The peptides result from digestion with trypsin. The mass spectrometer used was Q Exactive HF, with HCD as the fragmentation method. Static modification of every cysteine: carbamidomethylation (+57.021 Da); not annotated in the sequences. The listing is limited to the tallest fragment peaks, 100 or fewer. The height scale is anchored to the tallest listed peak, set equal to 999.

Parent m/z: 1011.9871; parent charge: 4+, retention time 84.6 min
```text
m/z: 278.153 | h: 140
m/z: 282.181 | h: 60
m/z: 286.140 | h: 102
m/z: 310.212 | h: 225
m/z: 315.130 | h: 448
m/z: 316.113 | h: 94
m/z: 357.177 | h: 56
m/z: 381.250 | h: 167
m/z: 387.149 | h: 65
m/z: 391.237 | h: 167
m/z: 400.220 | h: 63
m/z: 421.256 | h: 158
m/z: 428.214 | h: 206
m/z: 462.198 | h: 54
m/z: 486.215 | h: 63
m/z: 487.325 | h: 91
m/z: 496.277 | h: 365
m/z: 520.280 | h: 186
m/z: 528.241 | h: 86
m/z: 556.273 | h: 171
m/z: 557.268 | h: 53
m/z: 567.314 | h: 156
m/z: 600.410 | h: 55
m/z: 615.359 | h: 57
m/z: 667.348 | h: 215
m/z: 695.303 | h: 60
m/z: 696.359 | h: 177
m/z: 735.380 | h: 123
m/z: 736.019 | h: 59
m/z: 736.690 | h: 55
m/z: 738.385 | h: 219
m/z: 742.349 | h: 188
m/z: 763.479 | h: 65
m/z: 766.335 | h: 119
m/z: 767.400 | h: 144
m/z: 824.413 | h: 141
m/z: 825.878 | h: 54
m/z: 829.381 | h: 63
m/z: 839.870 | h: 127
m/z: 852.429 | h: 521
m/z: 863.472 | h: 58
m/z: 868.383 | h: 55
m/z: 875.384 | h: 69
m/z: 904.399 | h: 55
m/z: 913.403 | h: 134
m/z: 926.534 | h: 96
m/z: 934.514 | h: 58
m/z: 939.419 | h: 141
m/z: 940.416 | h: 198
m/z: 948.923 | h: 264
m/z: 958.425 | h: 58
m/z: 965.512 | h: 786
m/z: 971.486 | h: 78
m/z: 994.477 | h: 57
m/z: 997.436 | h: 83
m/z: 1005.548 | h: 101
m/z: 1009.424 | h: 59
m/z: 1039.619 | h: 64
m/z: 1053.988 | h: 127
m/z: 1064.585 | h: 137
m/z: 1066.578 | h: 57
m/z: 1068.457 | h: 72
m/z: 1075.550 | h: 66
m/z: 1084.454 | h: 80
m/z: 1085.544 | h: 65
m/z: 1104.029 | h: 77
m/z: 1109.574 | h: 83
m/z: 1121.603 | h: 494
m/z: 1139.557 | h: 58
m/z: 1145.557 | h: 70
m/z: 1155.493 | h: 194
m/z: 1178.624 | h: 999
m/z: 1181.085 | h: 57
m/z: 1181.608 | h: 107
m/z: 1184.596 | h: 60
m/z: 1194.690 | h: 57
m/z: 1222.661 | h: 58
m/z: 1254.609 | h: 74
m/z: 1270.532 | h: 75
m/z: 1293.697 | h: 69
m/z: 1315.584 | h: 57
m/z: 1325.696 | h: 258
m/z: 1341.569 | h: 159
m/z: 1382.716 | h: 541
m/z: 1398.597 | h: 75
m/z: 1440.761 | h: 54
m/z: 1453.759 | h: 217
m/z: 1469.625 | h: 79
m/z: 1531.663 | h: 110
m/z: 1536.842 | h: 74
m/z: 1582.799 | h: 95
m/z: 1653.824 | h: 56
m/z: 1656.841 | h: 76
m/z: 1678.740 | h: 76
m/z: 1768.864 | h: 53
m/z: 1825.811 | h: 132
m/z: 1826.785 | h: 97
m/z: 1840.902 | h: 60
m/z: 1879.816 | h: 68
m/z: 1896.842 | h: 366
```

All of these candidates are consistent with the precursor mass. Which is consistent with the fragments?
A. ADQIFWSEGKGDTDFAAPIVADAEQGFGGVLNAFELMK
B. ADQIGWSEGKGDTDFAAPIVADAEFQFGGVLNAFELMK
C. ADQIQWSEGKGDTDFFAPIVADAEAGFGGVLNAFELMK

The peptide is ADQIQWSEGKGDTDFFAPIVADAEAGFGGVLNAFELMK (C). Series b and y, matched ions: 14 for A, 17 for B and 32 for C.

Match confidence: very high, 99%
Explained peaks:
278.153: y2
282.181: internal-API
286.140: internal-VAD
310.212: internal-PIV
315.130: b3
316.113: internal-DAE
357.177: internal-DQI
381.250: internal-APIV
387.149: internal-ADAE
391.237: y3
400.220: a4
428.214: b4
462.198: internal-NAFE
496.277: internal-PIVAD
520.280: y4
556.273: b5
567.314: internal-PIVADA
667.348: y5
738.385: y6
742.349: b6
766.335: b14^2
829.381: b7
839.870: b15^2
852.429: y7
904.399: b16-18^2
913.403: b16^2
940.416: b8-18
948.923: b17^2
958.425: b8
965.512: y8
1053.988: b19^2
1064.585: y9
1121.603: y10
1178.624: y11
1315.584: b12
1325.696: y12
1382.716: y13
1453.759: y14
1531.663: b14
1582.799: y15
1653.824: y16
1678.740: b15
1768.864: y17
1825.811: b16
1879.816: b17-17
1896.842: b17